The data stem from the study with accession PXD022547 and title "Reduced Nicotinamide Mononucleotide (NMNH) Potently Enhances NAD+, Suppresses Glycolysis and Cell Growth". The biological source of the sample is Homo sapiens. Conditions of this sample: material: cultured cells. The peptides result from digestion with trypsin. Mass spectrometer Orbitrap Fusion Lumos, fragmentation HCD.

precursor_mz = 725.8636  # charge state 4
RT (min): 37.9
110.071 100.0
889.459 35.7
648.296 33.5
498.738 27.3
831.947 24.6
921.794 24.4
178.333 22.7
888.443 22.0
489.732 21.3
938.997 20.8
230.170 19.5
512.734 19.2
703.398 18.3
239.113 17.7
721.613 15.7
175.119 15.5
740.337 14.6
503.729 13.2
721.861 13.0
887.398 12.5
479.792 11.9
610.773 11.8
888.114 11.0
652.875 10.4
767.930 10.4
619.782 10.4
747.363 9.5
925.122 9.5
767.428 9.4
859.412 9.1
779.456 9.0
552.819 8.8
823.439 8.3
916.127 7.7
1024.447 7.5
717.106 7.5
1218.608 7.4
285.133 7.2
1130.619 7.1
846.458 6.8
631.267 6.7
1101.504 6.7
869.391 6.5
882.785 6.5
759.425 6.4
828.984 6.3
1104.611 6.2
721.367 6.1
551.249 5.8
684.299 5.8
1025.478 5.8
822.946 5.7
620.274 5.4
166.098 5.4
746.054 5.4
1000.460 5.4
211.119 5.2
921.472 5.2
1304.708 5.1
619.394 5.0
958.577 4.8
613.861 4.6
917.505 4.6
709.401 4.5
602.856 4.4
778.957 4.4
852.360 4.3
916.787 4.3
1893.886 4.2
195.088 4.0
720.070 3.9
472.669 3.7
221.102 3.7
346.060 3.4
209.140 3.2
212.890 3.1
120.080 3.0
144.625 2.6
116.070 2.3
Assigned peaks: y1 = 175.119 | y4 = 551.249 | y5 = 648.296 | y6 = 747.363 | y7 = 1104.611 | y7++ = 552.819 | y9++ = 652.875 | y10++ = 703.398 | y11++ = 767.428 | y12++ = 831.947 | y13++ = 889.459 | y14++ = 938.997 | y20+++ = 888.114 | y21+++ = 921.794 | b2 = 239.113 | b6 = 740.337 | b7 = 887.398 | b8 = 1024.447 | b8++ = 512.734 | b10++ = 619.782 | b11++ = 684.299 | y5-NH3 = 631.267 | y12-H2O++ = 822.946 | y12-NH3++ = 823.439 | b2-H2O = 221.102 | b7-H2O = 869.391 | b8-H2O++ = 503.729 | b10-H2O++ = 610.773 | a2 = 211.119 | a7 = 859.412 | p-H2O++++ = 721.367 | p-NH3++++ = 721.613 | FH internal = 285.133 | imm H = 110.071 | imm F = 120.080 | whole tag = 230.170 | p-NH3++++ isotope = 721.861 | y11++ isotope = 767.930 | y20+++ isotope = 888.443
Proposed peptide: HTTERDFHVDEQTTVK[+229.1629]VPMMNR (confidence 99%)
Modifications: a TMT 6/10/11-plex tag on K16
Formula: C120[13C]4H199N36[15N]O39S2
Theoretical neutral mass: 2899.4272 Da
Mass error: -0.7 ppm
Intensity explained: 68%
Bond coverage: 15 of 21
Protein: Alpha-1-antiproteinase (SERPINA1, P34955)
Species: Bos taurus
Neutral mass: 2899.425 Da
Order not fixed by the main ion series: T3-D6, T14-V15, M19-N21